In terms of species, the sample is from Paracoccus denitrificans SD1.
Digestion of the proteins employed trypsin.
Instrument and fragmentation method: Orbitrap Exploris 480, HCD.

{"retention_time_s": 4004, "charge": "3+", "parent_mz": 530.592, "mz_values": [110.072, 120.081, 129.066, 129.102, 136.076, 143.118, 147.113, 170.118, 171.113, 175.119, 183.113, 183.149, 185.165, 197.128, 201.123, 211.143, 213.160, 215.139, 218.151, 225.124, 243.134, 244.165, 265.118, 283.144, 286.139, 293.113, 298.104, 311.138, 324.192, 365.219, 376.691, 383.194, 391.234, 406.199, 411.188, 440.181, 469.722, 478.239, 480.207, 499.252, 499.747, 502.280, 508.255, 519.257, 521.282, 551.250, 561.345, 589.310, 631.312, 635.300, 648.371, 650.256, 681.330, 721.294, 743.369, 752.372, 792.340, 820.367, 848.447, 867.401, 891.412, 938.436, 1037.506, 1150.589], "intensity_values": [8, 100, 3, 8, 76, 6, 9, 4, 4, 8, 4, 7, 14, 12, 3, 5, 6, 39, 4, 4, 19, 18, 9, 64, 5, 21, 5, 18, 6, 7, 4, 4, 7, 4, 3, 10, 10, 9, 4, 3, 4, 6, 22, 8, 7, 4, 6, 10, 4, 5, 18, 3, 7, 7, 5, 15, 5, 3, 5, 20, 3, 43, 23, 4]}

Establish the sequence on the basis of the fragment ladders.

Given a precursor m/z of 530.592 and a charge of 3+, the neutral mass equals 1588.754 Da.

y ladder from the C-terminus, baseline water + proton = 19.018:
y1 147.113: +128.095 = K
y2 218.151: +71.038 = A
y3 365.219: +147.068 = F
y4 502.280: +137.061 = H
y5 589.310: +87.030 = S
y6 752.372: +163.062 = Y
y7 867.401: +115.029 = D
y8 938.436: +71.035 = A
y9 1037.506: +99.070 = V
y10 1150.589: +113.083 = L/I
MH+ exceeds the last y ion by 439.17, corresponding to a gap (residues unknown)

b series (read from the N-terminus; start 1.007, a proton):
b2 311.138: +310.131 = maybe F + Y; order not shown
b3 440.181: +129.043 = E

From these steps alone: <310.131>ELVADYSHFAK. L = Leu or Ile.

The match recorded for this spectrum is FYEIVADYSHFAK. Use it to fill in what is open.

310.131: FY, 310.132 by calculation
Calculated mass 1588.756 Da; observed 1588.754 Da.

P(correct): 99%
Fragment matches:
y1 +K	147.11
y2 +A	218.15
y3 +F	365.22
y3++	183.11
y4 +H	502.28
y5 +S	589.31
y6 +Y	752.37
y6++	376.69
y7 +D	867.40
y8 +A	938.44
y8++	469.72
y9 +V	1037.51
y9++	519.26
y10 +I	1150.59
b2 +FY	311.14
b3 +E	440.18
y1-H2O	129.10
y2-NH3	201.12
y11-H2O++	631.31
a2	283.14
internal VA-CO	143.12
internal VA	171.11
internal IV-CO	185.17
internal IV	213.16
internal EI-CO	215.14
internal EI-H2O	225.12
internal EI	243.13
internal YE-CO	265.12
internal VAD	286.14
internal YE	293.11
internal YEI	406.20
H immonium	110.07
F immonium	120.08
Y immonium	136.08